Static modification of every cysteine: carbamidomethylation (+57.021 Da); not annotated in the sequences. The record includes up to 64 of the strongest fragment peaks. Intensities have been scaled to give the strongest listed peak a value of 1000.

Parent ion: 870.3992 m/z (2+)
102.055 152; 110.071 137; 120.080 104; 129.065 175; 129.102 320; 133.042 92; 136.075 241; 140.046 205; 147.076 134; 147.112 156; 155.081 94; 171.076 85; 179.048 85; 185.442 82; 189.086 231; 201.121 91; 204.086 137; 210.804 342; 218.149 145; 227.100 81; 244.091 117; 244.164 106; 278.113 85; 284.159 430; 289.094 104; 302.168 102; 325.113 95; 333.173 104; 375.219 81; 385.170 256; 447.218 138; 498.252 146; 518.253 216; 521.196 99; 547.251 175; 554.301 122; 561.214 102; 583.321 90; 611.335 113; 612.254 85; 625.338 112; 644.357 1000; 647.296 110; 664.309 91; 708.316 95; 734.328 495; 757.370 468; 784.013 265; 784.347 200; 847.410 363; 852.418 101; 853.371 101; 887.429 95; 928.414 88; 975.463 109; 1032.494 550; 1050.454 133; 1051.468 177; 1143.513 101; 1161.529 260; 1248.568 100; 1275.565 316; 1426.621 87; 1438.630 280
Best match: TSIYNEGQISEANDAK
Confidence: 0.90
Modified residues: none
Theoretical neutral mass: 1738.8010 Da
Precursor mass error: -9.8 ppm
Intensity explained: 44%
Bonds covered: 14 of 15
Source protein: ATP synthase subunit alpha (LOC116299282, A0A6P8ICY6)
Protein positions: 526-541
Observed mass: 1738.784 Da
Residues whose order the peaks leave open: T1-S2
Fragment assignments: 102.055 = immonium E, 129.102 = y1-H2O, 136.075 = immonium Y, 147.112 = y1, 171.076 = b2-H2O, 189.086 = b2, 201.121 = y2-NH3, 218.149 = y2, 284.159 = b3-H2O, 302.168 = b3, 333.173 = y3, 447.218 = y4, 518.253 = y5, 647.296 = y6, 708.316 = b6, 734.328 = y7, 847.410 = y8, 975.463 = y9, 1032.494 = y10, 1143.513 = y11-H2O, 1161.529 = y11, 1275.565 = y12, 1438.630 = y13

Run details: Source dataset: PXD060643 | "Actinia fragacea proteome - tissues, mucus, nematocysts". Source species: Actinia fragacea. Sample details: extract: SDT buffer protein extract, trypsin digest. Protein digestion was performed with trypsin. Tandem mass spectra were obtained on Q Exactive HF by means of HCD fragmentation.